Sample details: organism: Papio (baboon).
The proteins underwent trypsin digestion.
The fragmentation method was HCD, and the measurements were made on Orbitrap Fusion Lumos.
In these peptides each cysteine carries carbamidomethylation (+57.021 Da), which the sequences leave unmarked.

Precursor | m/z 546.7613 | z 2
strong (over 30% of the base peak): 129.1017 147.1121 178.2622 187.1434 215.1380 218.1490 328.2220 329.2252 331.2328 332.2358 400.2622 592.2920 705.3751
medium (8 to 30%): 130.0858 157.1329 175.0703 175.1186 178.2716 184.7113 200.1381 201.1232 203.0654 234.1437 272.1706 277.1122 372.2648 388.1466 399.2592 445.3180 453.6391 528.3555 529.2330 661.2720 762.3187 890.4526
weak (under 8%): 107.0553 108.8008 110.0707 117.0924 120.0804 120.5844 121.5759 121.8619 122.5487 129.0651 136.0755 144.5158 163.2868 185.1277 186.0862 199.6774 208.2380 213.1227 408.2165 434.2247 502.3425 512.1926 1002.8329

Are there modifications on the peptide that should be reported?
No.

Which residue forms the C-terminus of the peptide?
K, that is, lysine.

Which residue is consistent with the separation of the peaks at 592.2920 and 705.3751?
The separation is 113.0831, consistent with leucine or isoleucine (L/I) at residue mass 113.0841.

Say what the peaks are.
y1-18 = 129.1017 | y1-17 = 130.0858 | y1 = 147.1121 | a2 = 175.0703 | b2 = 203.0654 | b4 = 388.1466 | y8-18^2 = 408.2165 | y4 = 434.2247 | y6 = 592.2920 | y7 = 705.3751 | y9 = 890.4526

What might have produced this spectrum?
DSGQLGTDATK
ID confidence: 98%
Other contenders: none found

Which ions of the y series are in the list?
y1, y4, y6, y7 and y9.

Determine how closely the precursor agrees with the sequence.
Referenced to the computed m/z of 546.7620, the error is -1.3 ppm.